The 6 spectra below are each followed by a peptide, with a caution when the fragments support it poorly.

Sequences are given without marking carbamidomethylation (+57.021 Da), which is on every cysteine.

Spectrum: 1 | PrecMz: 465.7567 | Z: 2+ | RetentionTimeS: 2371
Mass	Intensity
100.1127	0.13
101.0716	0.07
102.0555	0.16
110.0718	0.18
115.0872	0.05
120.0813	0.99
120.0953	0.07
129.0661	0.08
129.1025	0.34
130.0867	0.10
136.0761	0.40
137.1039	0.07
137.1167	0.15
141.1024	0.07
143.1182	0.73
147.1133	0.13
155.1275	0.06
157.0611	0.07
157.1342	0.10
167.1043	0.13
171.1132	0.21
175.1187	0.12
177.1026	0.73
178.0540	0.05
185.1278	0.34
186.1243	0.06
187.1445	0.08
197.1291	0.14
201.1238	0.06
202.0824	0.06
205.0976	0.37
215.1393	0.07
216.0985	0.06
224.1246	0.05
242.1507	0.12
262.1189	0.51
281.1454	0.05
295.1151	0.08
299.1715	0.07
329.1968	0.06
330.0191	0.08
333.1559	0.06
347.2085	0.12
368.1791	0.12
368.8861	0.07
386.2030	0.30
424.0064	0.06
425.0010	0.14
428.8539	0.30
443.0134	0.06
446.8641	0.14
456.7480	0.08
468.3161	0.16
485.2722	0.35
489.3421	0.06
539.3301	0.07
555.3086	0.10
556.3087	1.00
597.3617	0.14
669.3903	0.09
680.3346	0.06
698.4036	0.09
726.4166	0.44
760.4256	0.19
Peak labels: -
Ranking: none found

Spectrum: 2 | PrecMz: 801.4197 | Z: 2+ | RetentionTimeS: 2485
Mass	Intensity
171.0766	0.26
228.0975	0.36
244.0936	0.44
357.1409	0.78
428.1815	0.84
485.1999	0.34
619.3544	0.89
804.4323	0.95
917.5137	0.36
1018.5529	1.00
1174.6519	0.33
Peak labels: 1018.5529 (y_11), 1174.6519 (y_12 +R), 428.1815 (b_5)
Ranking:
  GDTGPRGPRGPAGPPGR, about even, 60%

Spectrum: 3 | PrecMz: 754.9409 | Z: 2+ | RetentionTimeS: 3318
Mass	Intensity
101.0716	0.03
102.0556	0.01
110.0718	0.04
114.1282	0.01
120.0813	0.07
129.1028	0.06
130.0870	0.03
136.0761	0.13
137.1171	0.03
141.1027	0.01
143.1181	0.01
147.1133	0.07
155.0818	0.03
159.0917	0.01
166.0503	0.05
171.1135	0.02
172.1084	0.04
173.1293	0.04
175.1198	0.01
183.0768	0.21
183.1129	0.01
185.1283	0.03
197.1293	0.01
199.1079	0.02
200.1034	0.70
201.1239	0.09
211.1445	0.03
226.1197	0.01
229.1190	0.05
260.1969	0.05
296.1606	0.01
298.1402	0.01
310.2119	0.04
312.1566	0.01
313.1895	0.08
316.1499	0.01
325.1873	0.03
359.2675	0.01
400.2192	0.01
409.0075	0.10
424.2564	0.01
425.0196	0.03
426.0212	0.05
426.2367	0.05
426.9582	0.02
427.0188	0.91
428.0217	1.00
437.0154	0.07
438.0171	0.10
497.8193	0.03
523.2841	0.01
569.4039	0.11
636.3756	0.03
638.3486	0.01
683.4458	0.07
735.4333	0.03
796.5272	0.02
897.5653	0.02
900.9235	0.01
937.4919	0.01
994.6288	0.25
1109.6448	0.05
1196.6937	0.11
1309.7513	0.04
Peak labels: -
Ranking: unidentified

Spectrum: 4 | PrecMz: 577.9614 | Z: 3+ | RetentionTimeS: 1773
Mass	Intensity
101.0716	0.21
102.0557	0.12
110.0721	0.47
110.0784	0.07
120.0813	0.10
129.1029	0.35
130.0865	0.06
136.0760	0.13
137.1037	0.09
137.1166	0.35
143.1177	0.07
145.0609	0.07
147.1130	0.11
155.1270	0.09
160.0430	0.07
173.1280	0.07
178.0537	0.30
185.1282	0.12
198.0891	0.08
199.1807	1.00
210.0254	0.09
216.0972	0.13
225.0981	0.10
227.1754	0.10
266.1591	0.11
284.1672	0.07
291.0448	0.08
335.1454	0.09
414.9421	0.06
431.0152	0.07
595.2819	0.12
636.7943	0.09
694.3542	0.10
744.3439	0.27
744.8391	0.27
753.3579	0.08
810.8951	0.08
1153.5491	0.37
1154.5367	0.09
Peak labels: -
Ranking: no reliable match

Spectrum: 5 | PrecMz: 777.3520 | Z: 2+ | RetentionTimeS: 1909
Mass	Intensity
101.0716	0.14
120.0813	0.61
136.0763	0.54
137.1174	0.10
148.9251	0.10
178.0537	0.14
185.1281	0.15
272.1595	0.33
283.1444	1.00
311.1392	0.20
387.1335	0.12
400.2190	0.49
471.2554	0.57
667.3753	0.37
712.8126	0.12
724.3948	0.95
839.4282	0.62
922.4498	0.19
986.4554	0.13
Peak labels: -
Ranking: unknown

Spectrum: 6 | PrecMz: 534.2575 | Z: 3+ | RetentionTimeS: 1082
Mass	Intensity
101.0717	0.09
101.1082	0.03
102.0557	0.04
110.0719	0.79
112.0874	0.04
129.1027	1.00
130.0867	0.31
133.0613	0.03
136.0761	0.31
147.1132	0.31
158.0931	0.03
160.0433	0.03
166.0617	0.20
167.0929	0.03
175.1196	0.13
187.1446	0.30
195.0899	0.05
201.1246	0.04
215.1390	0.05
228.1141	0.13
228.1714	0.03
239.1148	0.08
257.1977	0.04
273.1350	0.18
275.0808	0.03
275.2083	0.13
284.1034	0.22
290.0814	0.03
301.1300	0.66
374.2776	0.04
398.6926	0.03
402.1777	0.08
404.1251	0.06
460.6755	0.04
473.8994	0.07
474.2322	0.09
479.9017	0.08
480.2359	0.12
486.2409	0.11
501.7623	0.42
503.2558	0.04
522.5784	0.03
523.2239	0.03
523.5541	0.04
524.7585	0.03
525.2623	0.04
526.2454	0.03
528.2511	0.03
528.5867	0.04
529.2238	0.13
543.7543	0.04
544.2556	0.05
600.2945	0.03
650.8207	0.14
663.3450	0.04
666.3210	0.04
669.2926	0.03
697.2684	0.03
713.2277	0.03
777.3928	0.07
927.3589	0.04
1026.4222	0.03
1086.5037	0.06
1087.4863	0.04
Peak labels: -
Ranking: unknown

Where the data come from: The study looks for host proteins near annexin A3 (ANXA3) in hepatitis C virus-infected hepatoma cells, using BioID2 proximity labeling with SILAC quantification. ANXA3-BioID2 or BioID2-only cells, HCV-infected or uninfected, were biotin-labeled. Experimental condition: organism: Homo sapiens; hepatitis C virus; strain: Huh7.5; material: cell lysate streptavidin pull-down; extract: biotinylated proteins, streptavidin enrichment, in-gel trypsin digest. The enzyme used for digestion was trypsin. Note that the data were acquired on Q Exactive with HCD fragmentation.